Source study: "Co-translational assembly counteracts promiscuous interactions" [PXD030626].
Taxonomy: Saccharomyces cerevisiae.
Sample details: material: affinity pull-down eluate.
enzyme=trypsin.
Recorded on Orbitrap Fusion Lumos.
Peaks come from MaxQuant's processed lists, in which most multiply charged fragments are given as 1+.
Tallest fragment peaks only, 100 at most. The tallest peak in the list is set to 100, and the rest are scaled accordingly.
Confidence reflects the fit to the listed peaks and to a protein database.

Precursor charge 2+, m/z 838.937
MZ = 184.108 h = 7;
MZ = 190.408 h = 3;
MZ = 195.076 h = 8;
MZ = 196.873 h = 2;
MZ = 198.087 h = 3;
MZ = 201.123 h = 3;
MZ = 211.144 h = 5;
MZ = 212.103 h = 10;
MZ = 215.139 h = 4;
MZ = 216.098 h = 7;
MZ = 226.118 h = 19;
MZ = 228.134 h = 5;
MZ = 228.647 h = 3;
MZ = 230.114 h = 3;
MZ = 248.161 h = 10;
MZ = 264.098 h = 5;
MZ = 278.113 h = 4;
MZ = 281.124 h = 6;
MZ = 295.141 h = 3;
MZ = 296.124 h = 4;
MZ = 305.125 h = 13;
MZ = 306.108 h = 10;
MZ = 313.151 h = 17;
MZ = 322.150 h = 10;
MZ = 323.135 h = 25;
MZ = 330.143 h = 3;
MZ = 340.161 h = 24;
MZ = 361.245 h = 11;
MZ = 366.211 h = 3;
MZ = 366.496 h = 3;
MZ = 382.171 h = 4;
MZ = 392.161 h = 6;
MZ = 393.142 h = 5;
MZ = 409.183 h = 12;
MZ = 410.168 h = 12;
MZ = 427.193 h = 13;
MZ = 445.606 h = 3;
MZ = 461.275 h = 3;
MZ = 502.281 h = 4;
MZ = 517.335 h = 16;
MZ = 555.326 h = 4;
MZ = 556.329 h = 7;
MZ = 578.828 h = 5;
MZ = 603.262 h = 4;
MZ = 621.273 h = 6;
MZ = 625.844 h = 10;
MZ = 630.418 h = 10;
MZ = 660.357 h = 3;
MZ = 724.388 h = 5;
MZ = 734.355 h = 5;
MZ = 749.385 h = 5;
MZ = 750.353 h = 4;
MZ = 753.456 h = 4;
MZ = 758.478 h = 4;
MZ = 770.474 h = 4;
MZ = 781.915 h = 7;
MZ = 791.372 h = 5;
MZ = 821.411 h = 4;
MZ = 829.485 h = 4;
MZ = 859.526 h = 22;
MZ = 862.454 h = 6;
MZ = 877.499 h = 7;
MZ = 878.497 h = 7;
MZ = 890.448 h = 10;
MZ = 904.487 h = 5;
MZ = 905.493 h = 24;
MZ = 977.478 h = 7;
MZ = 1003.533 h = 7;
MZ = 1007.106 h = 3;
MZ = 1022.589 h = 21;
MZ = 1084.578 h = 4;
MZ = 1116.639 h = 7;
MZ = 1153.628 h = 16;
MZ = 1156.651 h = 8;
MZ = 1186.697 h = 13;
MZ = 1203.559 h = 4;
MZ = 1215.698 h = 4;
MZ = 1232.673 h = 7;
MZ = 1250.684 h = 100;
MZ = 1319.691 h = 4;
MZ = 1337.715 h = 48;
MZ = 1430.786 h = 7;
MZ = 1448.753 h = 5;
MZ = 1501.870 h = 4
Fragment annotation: {"y11": 1250.684, "y12": 1337.715, "b3-17": 323.135, "b3": 340.161, "y8": 859.526, "y9": 1022.589, "internal-PQ": 226.118, "internal-PQS": 313.151, "y5": 517.335, "y10": 1153.628, "b4": 427.193, "b4-18": 409.183, "b4-17": 410.168, "y3": 361.245, "b2": 212.103, "y2": 248.161, "b3-18": 322.150, "y11^2": 625.844, "y6": 630.418, "b2-17": 195.076, "internal-QS": 216.098, "y11-18": 1232.673, "y14^2": 781.915, "a2": 184.108, "internal-PMY": 392.161, "internal-PMYTQ": 621.273, "internal-PMYTQL": 734.355, "y13-17": 1448.753, "y13-18^2": 724.388, "y7": 758.478, "internal-LT": 215.139, "internal-PQS-18": 295.141, "internal-TQ": 230.114, "y12-18^2": 660.357, "internal-QS-18": 198.087}
Best match: NPQSPMYTQLGVLTK (prob. 99%)
Chemical formula: C74H121N19O23S; Theoretical neutral mass: 1675.8603 Da; Intensity explained: 64%; Bonds covered: 12 of 14; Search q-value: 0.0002; Species: Saccharomyces cerevisiae; Observed mass: 1675.859 Da